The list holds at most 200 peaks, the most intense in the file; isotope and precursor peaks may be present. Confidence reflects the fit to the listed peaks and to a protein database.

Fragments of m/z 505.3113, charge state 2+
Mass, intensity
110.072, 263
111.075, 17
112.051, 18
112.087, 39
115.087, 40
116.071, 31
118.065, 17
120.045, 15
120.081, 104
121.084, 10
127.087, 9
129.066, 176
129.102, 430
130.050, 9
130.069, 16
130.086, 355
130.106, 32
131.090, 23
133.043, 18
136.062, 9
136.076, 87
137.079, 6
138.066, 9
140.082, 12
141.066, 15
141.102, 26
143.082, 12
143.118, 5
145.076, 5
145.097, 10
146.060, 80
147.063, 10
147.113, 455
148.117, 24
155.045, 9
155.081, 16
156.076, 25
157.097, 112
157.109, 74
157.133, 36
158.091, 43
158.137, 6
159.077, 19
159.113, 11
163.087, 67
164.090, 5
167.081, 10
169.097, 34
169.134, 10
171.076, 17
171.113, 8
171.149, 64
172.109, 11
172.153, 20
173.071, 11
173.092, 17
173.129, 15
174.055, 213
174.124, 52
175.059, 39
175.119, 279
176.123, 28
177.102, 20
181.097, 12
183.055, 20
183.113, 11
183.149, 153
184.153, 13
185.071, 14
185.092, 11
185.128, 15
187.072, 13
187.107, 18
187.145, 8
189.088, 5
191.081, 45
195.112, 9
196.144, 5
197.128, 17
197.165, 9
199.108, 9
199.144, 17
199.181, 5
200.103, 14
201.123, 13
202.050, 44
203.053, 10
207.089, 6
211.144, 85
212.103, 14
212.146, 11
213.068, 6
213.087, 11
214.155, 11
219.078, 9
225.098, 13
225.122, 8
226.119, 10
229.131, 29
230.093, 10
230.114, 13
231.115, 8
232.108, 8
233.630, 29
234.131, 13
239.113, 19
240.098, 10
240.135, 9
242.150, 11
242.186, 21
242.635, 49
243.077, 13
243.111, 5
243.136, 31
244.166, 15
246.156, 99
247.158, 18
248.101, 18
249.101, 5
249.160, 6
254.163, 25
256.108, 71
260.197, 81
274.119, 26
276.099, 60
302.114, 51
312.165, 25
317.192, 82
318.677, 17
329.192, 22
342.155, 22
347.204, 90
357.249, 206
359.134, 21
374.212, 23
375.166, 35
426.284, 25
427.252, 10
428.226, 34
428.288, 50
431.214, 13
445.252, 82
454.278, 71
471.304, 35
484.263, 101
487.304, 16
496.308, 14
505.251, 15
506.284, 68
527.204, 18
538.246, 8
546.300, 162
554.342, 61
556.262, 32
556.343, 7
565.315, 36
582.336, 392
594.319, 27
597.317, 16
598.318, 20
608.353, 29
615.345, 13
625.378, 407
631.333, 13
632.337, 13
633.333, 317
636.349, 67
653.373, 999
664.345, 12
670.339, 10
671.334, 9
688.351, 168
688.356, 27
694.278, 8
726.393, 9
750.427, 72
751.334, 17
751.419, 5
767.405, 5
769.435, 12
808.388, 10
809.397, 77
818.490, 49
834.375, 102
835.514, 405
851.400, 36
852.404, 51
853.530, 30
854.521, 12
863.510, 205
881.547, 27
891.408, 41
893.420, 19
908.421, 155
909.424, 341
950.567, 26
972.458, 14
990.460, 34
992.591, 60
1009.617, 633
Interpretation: RPSIQAPLK
Match confidence: confident, 99%
Next best: none in contention
Mods: none | Elemental formula: C45H80N14O12 | Error: +0.0 ppm | Share of listed intensity explained: 45% | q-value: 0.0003 | Observed mass: 1008.608 Da
Ions assigned: b6+ (653.373) | prec+ (1009.617) | y1+ (147.113) | y1-H2O+ (129.102) | a6+ (625.378) | a8+ (835.514) | b5+ (582.336) | y1-NH3+ (130.086) | y3+ (357.249) | b8+ (863.510) | y2+ (260.197) | b7+ (750.427) | b4+ (454.278) | b6-NH3+ (636.349) | a5+ (554.342) | y4+ (428.288) | imm(R-NH3) (112.087) | b5-NH3+ (565.315) | a4+ (426.284) | b2+ (254.163) | y1+ isotope (148.117) | y1-NH3+ isotope (131.090) | y2-H2O+ (242.186) | b6-NH3++ (318.677) | prec-H2O++ (496.308) | y5+ (556.343)

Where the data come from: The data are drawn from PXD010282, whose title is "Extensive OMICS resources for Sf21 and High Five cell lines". Organisms in this study: Spodoptera frugiperda and Trichoplusia ni. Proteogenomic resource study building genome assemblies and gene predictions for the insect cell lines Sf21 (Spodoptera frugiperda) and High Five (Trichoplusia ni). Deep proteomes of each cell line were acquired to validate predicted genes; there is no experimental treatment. Experimental condition: strain: Sf21; material: cells; extract: tryptic peptides, high pH reversed-phase prefractionated; method: MaxQuant Andromeda peak list, HCD FTMS. The protease used was trypsin. Where isotope peaks gave a fragment's charge, it was converted to its singly charged m/z.